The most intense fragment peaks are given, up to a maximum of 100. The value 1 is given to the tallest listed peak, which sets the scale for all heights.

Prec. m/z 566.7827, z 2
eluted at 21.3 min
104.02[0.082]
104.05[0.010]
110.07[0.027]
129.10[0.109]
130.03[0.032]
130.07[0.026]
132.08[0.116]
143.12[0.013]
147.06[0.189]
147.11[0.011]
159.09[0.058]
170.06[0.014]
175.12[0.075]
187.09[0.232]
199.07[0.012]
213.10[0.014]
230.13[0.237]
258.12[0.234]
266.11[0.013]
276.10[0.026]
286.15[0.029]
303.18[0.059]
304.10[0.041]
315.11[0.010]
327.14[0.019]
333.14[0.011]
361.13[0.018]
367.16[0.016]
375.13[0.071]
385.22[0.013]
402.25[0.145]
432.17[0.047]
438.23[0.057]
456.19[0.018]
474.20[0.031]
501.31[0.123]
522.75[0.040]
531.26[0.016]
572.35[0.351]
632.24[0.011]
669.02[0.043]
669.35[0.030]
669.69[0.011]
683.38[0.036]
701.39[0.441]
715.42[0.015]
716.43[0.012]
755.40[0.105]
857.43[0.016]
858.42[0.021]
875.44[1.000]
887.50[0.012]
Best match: AWC[Propionamide]EAVVQR (confidence 90%)
Mods: propionamide on C3
Molecular formula: C49H77N15O14S
Theoretical neutral mass: 1131.5495 Da
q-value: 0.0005
Observed mass: 1131.551 Da
Fragment annotation: {"159.09": "W immonium", "175.12": "y1", "230.13": "a2", "258.12": "b2", "276.10": "internal C[Propionamide]E-CO", "286.15": "y2-NH3", "303.18": "y2", "304.10": "internal C[Propionamide]E", "333.14": "internal WC[Propionamide]-CO", "361.13": "internal WC[Propionamide]", "375.13": "internal C[Propionamide]EA", "385.22": "y3-NH3", "402.25": "y3", "432.17": "b3", "438.23": "y7^2", "474.20": "internal C[Propionamide]EAV", "501.31": "y4", "522.75": "y8-NH3^2", "531.26": "y8^2", "572.35": "y5", "632.24": "b5", "683.38": "y6-H2O", "701.39": "y6", "857.43": "y7-H2O", "858.42": "y7-NH3", "875.44": "y7"}

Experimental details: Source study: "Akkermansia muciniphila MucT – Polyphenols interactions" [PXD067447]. Material from Akkermansia muciniphila ATCC BAA-835 was analysed. Sample conditions: strain: MucT (ATCC BAA-835); material: cells; medium: basal medium; treatment: vehicle control; time: 21 h. Enzyme used for proteolysis: trypsin. Fragmentation was carried out by HCD, with Orbitrap Exploris 480 as the instrument.